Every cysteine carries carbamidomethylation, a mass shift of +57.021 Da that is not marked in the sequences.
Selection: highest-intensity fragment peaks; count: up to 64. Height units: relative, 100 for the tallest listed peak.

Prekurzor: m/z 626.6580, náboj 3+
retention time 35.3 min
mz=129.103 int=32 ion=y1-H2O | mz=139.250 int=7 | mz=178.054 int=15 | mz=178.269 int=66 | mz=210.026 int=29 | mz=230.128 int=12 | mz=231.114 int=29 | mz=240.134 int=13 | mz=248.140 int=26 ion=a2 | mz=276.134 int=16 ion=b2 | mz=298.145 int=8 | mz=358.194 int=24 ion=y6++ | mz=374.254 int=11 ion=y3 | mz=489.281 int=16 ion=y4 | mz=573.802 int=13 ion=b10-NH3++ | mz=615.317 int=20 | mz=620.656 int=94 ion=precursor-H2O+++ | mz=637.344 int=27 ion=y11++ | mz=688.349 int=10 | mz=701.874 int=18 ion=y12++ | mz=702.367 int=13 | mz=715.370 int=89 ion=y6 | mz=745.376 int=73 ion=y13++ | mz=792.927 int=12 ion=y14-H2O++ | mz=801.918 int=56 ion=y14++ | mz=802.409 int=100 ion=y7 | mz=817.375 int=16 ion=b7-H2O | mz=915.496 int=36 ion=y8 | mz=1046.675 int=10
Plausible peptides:
1. QFLSETEKLSPEDRAK	0.99
Elemental formula: C81H132N22O29 | Calculated monoisotopic mass: 1876.9531 Da | Mass error: -0.5 ppm | Explained intensity: 74% | Protein: Ubiquitin carboxyl-terminal hydrolase isozyme L1 (Uchl1, Q9R0P9) | Residues: 116-131 | Taxon: Mus musculus | Neutral mass: 1876.952 Da | Stretches of unproven order: Q1-F2, T6-K8, P11-E12, R14-K16

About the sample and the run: Source organism: Mus musculus. Digestion of the proteins employed trypsin. The instrument in this experiment was Orbitrap Fusion Lumos; ions were fragmented by HCD.